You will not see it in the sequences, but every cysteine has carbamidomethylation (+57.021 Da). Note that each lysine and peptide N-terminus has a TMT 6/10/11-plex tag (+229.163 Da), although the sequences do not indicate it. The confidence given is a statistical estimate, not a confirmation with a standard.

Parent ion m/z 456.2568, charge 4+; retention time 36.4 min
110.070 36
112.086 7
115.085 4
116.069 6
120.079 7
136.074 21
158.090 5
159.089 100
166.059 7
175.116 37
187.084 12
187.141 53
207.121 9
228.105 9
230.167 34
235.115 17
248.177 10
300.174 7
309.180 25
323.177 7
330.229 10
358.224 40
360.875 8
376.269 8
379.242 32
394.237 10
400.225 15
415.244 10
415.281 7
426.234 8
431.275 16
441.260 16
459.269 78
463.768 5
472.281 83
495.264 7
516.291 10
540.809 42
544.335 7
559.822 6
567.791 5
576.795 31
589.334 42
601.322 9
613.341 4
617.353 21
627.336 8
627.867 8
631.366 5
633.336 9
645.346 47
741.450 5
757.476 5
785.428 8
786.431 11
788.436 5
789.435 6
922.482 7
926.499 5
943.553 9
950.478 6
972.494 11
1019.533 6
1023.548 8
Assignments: 175.116 = y1 +R; 400.225 = y4 +GPA; 757.476 = y5 +K; 379.242 = y5^2; 943.553 = y6 +W; 472.281 = y6^2; 540.809 = y7^2 +H; 360.875 = y7^3; 589.334 = y8^2 +P; 358.224 = b1 +Q; 459.269 = b2 +T; 645.346 = b3 +W; 158.090 = y1-NH3; 463.768 = y6-NH3^2; 441.260 = b2-H2O; 627.336 = b3-H2O; 330.229 = a1; 431.275 = a2; 617.353 = a3; 207.121 = int. PH-CO; 235.115 = int. PH; 415.281 = int. KG; 544.335 = int. WK; 110.070 = immonium H; 112.086 = immonium R-NH3; 159.089 = immonium W; 230.167 = cleaved tag
Peptide: QTWPHWKGPAR, high, 99%
Modified residues: only the fixed ones; Chemical formula: C80[13C]8H130N22[15N]2O18; Mass error: -12.2 ppm; Backbone bonds with an ion: 8 of 10; Protein match: Unconventional myosin-Ib (Myo1b, P46735); Protein positions: 651-661; Measured neutral mass: 1820.998 Da

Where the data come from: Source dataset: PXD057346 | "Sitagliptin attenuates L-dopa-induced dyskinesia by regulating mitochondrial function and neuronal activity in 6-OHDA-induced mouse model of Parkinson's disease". The material is from Mus musculus. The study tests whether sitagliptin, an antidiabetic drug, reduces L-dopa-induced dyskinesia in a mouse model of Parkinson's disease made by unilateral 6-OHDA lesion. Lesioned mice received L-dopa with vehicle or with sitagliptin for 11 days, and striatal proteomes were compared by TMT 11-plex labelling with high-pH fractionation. Sample conditions: run type: fraction series; material: striatum; mixed conditions: vehicle + L-dopa and sitagliptin + L-dopa; fraction: fraction 01. The enzyme used for digestion was trypsin. Fragmentation by HCD; spectra measured on Orbitrap Exploris 240.